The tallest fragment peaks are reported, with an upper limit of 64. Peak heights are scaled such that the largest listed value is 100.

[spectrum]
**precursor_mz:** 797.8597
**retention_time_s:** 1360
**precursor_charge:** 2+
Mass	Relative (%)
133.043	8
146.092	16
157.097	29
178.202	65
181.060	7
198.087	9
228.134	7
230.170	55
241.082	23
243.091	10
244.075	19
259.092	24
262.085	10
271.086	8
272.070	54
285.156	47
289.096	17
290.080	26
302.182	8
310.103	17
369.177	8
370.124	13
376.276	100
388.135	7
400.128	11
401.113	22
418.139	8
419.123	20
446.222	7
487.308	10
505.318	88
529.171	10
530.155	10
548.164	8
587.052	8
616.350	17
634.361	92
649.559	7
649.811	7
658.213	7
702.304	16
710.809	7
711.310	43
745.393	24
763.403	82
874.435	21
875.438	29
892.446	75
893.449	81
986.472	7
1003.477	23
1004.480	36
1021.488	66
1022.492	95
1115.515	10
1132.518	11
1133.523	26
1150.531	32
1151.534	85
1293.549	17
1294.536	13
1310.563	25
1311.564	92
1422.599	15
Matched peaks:
* 376.276 = y1 +K(+229.16)
* 505.318 = y2 +E
* 634.361 = y3 +E
* 763.403 = y4 +E
* 892.446 = y5 +E
* 1021.488 = y6 +E
* 1150.531 = y7 +E
* 1310.563 = y8 +C(+57.02)
* 157.097 = b2 +GV
* 285.156 = b3 +Q
* 487.308 = y2-H2O
* 616.350 = y3-H2O
* 745.393 = y4-H2O
* 874.435 = y5-H2O
* 1003.477 = y6-H2O
* 1132.518 = y7-H2O
* 710.809 = y9-H2O++
* 228.134 = internal VQ
* 241.082 = internal EE-H2O
* 259.092 = internal EE
* 262.085 = internal C(+57.02)E-CO
* 272.070 = internal C(+57.02)E-H2O
* 289.096 = internal QC(+57.02)
* 290.080 = internal C(+57.02)E
* 370.124 = internal EEE-H2O
* 388.135 = internal EEE
* 400.128 = internal QC(+57.02)E-H2O
* 401.113 = internal C(+57.02)EE-H2O
* 418.139 = internal QC(+57.02)E
* 419.123 = internal C(+57.02)EE
* 548.164 = internal C(+57.02)EEE
* 133.043 = immonium C(cam)
* 230.170 = tag ion
* 893.449 = y5 M+1
Possible identities:
* GVQC(+57.02)EEEEEEK(+229.16) (0.99)
Modifications: carbamidomethylation on C4 and a TMT 6/10/11-plex tag on K11 | Monoisotopic mass: 1593.7031 Da | Error: +1.1 ppm | Bonds covered: 9 of 10 | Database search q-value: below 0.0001 | Organism: Mus musculus | Measured neutral mass: 1593.705 Da | Stretches of unproven order: G1-V2

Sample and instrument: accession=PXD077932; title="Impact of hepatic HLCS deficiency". Source species: Mus musculus. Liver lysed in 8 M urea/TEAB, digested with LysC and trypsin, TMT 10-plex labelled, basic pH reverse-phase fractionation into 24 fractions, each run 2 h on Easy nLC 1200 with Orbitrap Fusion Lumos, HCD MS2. Experimental condition: run type: fraction series; material: liver; genotype: Hlcs floxed; time: 24 h fasted; tmt mix: eGFP-injected control and iCre-injected Hlcs liver knockout; fraction: 13. Digestion of the proteins employed trypsin. Measured on Orbitrap Fusion Lumos (HCD).